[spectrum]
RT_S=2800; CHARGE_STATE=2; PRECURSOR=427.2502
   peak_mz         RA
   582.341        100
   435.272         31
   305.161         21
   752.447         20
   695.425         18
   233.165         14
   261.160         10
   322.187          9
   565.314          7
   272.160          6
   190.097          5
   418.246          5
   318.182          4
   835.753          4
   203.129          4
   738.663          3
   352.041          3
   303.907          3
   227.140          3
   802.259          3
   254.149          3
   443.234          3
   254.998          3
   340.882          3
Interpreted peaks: internal IF-CO = 233.17, b(3)-H2O+ = 254.15, internal IF = 261.16, b(3)+ = 272.16, y(2)-NH3+ = 305.16, internal GIF = 318.18, y(2)+ = 322.19, precursor-H2O++ = 418.25, y(3)+ = 435.27, y(4)-NH3+ = 565.31, y(4)+ = 582.34, y(5)+ = 695.43, y(6)+ = 752.45
Match: TGIFLFR, 0.99
Mods: none; Monoisotopic mass: 852.4858 Da; Error: +0.1 ppm; Share of listed intensity explained: 87%; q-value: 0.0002; Protein: Coenzyme Q-binding protein COQ10 START domain-containing protein (CT1061, Q8KDI9); Residues: 118-124; Observed mass: 852.486 Da; Order not shown by the fragments: F6-R7

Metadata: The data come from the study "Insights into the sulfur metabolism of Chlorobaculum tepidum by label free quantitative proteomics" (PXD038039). Sample organism: Chlorobaculum tepidum TLS. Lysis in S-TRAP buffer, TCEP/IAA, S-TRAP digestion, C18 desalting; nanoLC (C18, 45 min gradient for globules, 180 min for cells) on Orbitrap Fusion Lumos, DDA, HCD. Digested with trypsin. MS2 fragmentation method: HCD.